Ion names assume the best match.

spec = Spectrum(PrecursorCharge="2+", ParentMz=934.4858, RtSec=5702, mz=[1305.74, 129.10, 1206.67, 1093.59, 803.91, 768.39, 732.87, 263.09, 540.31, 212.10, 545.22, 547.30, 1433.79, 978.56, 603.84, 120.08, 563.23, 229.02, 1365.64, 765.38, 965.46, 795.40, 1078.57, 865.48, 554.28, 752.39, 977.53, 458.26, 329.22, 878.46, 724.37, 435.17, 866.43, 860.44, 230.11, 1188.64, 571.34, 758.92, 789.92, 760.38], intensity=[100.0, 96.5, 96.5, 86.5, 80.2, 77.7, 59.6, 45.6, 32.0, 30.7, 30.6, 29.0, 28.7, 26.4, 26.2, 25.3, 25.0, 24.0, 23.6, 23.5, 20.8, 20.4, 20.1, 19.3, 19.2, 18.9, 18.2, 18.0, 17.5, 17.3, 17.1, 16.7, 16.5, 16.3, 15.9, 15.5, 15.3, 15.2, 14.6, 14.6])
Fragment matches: [(1305.74, "b12"), (1206.67, "b11"), (1093.59, "b10"), (263.09, "y2"), (540.31, "b5"), (212.10, "internal PN"), (545.22, "y5-H2O"), (547.30, "b10++"), (1433.79, "b13"), (978.56, "b9"), (603.84, "b11++"), (563.23, "y5"), (865.48, "b8"), (554.28, "internal PDLLD"), (752.39, "b7"), (329.22, "b3"), (435.17, "y4"), (230.11, "internal QT"), (758.92, "b14-H2O++")]
Peptide: KVTPNPDLLDLVQTADE - 99%
Modified residues: none; Theoretical neutral mass: 1866.9575 Da; Bonds covered: 10 of 16; Taxon: Homo sapiens; Precursor neutral mass: 1866.957 Da; Order not fixed by the main ion series: K1-T3, P4-N5, P6-D7, T14-A15, D16-E17

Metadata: Sample: Homo sapiens. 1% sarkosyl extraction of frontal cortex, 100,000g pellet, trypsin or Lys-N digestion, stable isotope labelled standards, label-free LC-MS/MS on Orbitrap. The sample: material: frontal cortex; clinical group: Alzheimer's disease. Digestion protease: Lys-N. Instrument: Orbitrap Eclipse (fragmentation by HCD).